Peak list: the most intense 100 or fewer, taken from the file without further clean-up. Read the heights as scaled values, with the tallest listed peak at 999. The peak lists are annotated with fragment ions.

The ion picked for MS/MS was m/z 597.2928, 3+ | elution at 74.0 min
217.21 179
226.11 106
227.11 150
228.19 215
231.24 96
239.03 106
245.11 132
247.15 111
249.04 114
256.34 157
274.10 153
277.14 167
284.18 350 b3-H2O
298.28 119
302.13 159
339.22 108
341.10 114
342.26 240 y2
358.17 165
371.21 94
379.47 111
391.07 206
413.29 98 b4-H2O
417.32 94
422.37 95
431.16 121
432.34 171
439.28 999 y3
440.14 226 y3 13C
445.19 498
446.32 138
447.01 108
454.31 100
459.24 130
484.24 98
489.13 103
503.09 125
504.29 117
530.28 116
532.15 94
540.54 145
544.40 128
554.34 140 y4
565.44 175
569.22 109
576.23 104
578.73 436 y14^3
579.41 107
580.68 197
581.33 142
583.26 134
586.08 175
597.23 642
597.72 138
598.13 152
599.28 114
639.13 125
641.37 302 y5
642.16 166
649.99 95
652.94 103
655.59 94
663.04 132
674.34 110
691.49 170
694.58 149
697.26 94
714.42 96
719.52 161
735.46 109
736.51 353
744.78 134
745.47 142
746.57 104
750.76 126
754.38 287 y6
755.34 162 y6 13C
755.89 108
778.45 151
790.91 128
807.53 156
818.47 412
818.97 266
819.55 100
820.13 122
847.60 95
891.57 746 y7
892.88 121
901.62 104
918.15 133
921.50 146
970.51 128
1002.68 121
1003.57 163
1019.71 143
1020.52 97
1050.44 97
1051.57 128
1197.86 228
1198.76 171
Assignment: GPFENLLQHLSDPWH
Posterior probability: 99%
Other possibilities: none in contention
Molecular formula: C83H116N22O23; Explained intensity: 23%; Specificity: one end was not made by the enzyme; Stretches of unproven order: P2-Q8, W14-H15

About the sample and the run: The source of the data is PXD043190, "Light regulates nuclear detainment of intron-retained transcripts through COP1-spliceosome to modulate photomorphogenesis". Source species: Arabidopsis thaliana. Sample conditions: genotype: DCS4 overexpression (Flag tag); treatment: immunoprecipitation bait DCS4 (Flag tag). Protease: trypsin. MS/MS on Orbitrap Fusion, fragmentation by HCD. The fragment scans are low resolution (about ±0.5 m/z).